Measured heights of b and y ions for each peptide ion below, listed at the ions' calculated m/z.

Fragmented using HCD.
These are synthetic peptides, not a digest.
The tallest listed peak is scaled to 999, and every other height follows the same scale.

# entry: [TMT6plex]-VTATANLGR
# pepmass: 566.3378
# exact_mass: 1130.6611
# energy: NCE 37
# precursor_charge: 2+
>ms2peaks
- 175.119	649 (y1)
- 232.140	70 (y2)
- 329.239	559 (b1)
- 345.224	60 (y3)
- 430.286	190 (b2)
- 459.267	80 (y4)
- 501.323	240 (b3)
- 530.305	90 (y5)
- 602.371	360 (b4)
- 631.352	160 (y6)
- 673.408	509 (b5)
- 702.389	240 (y7)
- 787.451	859 (b6)
- 803.437	999 (y8)
- 900.535	130 (b7)
- 957.557	240 (b8)
//

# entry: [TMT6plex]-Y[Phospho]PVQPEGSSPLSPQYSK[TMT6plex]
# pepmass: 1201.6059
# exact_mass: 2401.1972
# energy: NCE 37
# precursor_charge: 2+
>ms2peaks
- 376.276	210 (y1)
- 463.308	280 (y2)
- 473.200	999 (b1)
- 570.253	120 (b2)
- 626.371	190 (y3)
- 669.321	290 (b3)
- 754.430	30 (y4)
- 797.380	569 (b4)
- 803.420	10 (y13++)
- 851.482	779 (y5)
- 938.514	260 (y6)
- 965.510	10 (y16++)
- 1023.475	60 (b6)
- 1051.599	30 (y7)
- 1080.496	40 (b7)
- 1148.651	240 (y8)
- 1235.683	50 (y9)
- 1322.715	30 (y10)
- 1379.737	60 (y11)
- 1464.697	10 (b11)
- 1605.832	150 (y13)
- 1930.012	20 (y16)
//

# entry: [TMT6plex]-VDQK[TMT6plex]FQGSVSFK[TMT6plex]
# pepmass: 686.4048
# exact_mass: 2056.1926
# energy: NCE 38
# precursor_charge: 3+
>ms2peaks
- 329.239	360 (b1)
- 376.276	529 (y1)
- 444.266	999 (b2)
- 465.295	340 (b4++)
- 523.344	290 (y2)
- 538.829	330 (b5++)
- 572.324	120 (b3)
- 602.858	440 (b6++)
- 610.376	609 (y3)
- 631.369	220 (b7++)
- 674.885	460 (b8++)
- 709.445	190 (y4)
- 724.419	170 (b9++)
- 743.445	100 (y9++)
- 767.935	210 (b10++)
- 796.477	170 (y5)
- 807.474	539 (y10++)
- 841.469	80 (b11++)
- 853.498	450 (y6)
- 864.988	290 (y11++)
- 929.582	60 (b4)
- 981.557	150 (y7)
- 1076.651	30 (b5)
- 1128.625	170 (y8)
- 1348.763	30 (b8)
//

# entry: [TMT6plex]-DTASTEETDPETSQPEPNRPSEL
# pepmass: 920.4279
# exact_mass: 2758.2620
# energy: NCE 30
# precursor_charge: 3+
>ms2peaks
- 345.197	55 (b1)
- 445.229	74 (y4)
- 517.282	55 (b3)
- 519.764	111 (y9++)
- 601.330	37 (y5)
- 604.314	92 (b4)
- 705.362	148 (b5)
- 790.881	111 (y14++)
- 812.426	462 (y7)
- 834.404	185 (b6)
- 963.447	148 (b7)
- 1038.521	999 (y9)
- 1064.495	130 (b8)
- 1158.027	111 (b19++)
- 1166.580	55 (y10)
- 1179.521	814 (b9)
- 1253.612	74 (y11)
- 1354.660	55 (y12)
- 1405.617	74 (b11)
- 1580.755	92 (y14)
//

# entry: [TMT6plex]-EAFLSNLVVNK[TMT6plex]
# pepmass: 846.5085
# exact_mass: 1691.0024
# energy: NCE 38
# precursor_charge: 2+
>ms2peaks
- 359.213	899 (b1)
- 376.276	559 (y1)
- 430.250	849 (b2)
- 490.319	869 (y2)
- 577.318	999 (b3)
- 589.387	789 (y3)
- 688.456	430 (y4)
- 690.402	509 (b4)
- 777.434	270 (b5)
- 801.540	160 (y5)
- 891.477	539 (b6)
- 915.582	160 (y6)
- 1002.615	290 (y7)
- 1004.561	440 (b7)
- 1103.630	340 (b8)
- 1115.699	140 (y8)
- 1202.698	140 (b9)
- 1262.767	80 (y9)
- 1316.741	70 (b10)
- 1333.804	90 (y10)
//

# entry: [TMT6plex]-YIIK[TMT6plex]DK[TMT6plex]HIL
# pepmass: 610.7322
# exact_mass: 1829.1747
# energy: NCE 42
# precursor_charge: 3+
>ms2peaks
- 132.102	70 (y1)
- 245.186	40 (y2)
- 382.245	200 (y3)
- 393.234	999 (b1)
- 488.833	90 (b4++)
- 506.318	719 (b2)
- 546.347	979 (b5++)
- 606.397	160 (y6++)
- 619.402	350 (b3)
- 662.939	180 (y7++)
- 719.482	170 (y8++)
- 724.976	90 (b6++)
- 739.503	569 (y4)
- 793.505	40 (b7++)
- 854.530	170 (y5)
- 1091.687	180 (b5)
//

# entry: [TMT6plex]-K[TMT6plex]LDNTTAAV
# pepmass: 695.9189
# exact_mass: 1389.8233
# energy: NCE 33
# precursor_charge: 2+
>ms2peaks
- 118.086	20 (y1)
- 189.123	50 (y2)
- 465.295	60 (b4++)
- 515.818	180 (b5++)
- 566.342	549 (b6++)
- 601.861	999 (b7++)
- 637.379	879 (b8++)
- 815.539	30 (b3)
- 929.582	10 (b4)
- 1030.630	20 (b5)
- 1131.677	10 (b6)
- 1202.714	10 (b7)
//

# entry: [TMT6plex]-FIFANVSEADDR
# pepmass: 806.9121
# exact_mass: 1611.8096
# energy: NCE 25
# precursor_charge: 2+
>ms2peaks
- 175.119	400 (y1)
- 290.146	999 (y2)
- 377.239	300 (b1)
- 405.173	30 (y3)
- 476.210	140 (y4)
- 490.323	270 (b2)
- 637.391	100 (b3)
- 692.285	40 (y6)
- 708.428	70 (b4)
- 822.471	60 (b5)
- 905.396	40 (y8)
- 921.540	70 (b6)
- 976.433	40 (y9)
- 1123.501	80 (y10)
- 1137.614	40 (b8)
- 1208.651	20 (b9)
- 1236.585	40 (y11)
- 1323.678	70 (b10)
- 1438.705	10 (b11)
//

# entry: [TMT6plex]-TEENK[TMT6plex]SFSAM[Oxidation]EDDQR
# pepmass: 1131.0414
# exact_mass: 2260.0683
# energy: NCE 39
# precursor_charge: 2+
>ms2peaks
- 175.119	160 (y1)
- 303.178	999 (y2)
- 331.218	60 (b1)
- 418.204	140 (y3)
- 460.260	80 (b2)
- 533.231	60 (y4)
- 589.303	60 (b3)
- 662.274	40 (y5)
- 691.372	20 (b8++)
- 703.346	70 (b4)
- 726.890	40 (b9++)
- 1060.604	60 (b5)
- 1147.636	30 (b6)
- 1294.704	30 (b7)
- 1381.736	40 (b8)
- 1452.773	30 (b9)
//

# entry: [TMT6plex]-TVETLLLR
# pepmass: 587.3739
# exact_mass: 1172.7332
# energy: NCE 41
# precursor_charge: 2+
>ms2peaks
- 175.119	999 (y1)
- 288.203	100 (y2)
- 331.218	250 (b1)
- 401.287	50 (y3)
- 430.286	140 (b2)
- 514.371	80 (y4)
- 559.329	450 (b3)
- 615.419	300 (y5)
- 660.377	859 (b4)
- 744.461	130 (y6)
- 773.461	849 (b5)
- 843.530	210 (y7)
- 886.545	310 (b6)
//

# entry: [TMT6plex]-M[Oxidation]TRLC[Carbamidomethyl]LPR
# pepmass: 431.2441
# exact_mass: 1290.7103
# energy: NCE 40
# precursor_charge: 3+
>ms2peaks
- 136.589	20 (y2++)
- 175.119	589 (y1)
- 193.132	10 (y3++)
- 272.172	529 (y2)
- 317.681	30 (b3++)
- 329.689	10 (y5++)
- 374.223	10 (b4++)
- 377.206	20 (b1)
- 385.256	270 (y3)
- 407.739	999 (y6++)
- 454.238	10 (b5++)
- 458.263	310 (y7++)
- 478.253	20 (b2)
- 545.286	579 (y4)
- 658.370	400 (y5)
//